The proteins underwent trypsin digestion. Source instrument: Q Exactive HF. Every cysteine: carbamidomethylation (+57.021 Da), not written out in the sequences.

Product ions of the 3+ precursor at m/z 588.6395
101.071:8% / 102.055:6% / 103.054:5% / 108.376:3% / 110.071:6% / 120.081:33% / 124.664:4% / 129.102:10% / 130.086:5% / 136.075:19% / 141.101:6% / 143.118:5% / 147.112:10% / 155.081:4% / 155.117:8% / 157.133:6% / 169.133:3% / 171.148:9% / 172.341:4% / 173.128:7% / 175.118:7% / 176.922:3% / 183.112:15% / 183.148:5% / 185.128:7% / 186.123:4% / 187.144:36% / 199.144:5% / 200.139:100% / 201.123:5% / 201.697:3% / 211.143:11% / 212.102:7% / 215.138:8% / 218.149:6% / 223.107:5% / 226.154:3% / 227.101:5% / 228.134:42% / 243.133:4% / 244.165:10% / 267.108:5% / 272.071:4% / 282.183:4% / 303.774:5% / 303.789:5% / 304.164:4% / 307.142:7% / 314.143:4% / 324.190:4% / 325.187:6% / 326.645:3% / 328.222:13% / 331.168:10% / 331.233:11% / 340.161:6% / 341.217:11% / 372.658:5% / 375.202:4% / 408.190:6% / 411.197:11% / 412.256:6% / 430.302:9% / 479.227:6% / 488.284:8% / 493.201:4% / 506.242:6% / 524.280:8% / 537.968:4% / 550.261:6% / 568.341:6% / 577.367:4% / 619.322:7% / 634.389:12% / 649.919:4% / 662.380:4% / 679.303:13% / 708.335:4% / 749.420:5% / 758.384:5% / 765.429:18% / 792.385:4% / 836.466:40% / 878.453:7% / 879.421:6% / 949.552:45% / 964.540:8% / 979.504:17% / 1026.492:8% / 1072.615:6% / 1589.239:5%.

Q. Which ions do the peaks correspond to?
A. 147.112 is y1+; 307.142 is y2+; 408.190 is y3+; 479.227 is y4+; 550.261 is y5+; 679.303 is y6+; 340.161 is y6++; 792.385 is y7+; 879.421 is y8+; 1026.492 is y9+; 215.138 is b2+; 129.102 is y1-H2O+; 130.086 is y1-NH3+; 187.144 is a2+; 101.071 is immonium Q; 102.055 is immonium E; 120.081 is immonium F

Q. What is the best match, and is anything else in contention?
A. TIPNQAIFSIEAATCK 0.99

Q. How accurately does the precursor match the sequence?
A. We calculate m/z 588.6381, so the error is +2.4 ppm.